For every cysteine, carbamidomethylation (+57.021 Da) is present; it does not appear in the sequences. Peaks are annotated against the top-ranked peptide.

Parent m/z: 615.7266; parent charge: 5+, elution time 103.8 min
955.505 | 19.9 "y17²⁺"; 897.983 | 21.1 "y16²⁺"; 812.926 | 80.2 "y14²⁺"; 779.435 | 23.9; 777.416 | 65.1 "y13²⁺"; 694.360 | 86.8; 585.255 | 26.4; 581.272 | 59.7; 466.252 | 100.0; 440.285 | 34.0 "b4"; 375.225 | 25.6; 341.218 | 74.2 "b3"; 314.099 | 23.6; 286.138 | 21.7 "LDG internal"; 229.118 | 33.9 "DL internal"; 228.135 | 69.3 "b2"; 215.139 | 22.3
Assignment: NILVPEAAEDLDGLAYLQGKDVDFVNKK
Match probability: 90%
Modifications: none
Formula: C138H220N34O45
Cleavages seen: 7 of 27
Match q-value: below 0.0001
Protein: Glucose-6-phosphate isomerase (pgi, Q9X670)
Location: 338-365
Organism: Streptococcus mutans
Neutral mass: 3073.597 Da
Order taken from the database: N1-I2, P5-L11, G13-L14, Y16-K28

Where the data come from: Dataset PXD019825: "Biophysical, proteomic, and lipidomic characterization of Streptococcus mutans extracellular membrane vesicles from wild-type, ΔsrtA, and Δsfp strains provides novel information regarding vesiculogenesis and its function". The biological source of the sample is Streptococcus mutans serotype C. The sample: material: cytoplasmic membrane; medium: Terleckyj defined medium; genotype: srtA deletion. The protease used was trypsin. Spectra were acquired on Q Exactive HF.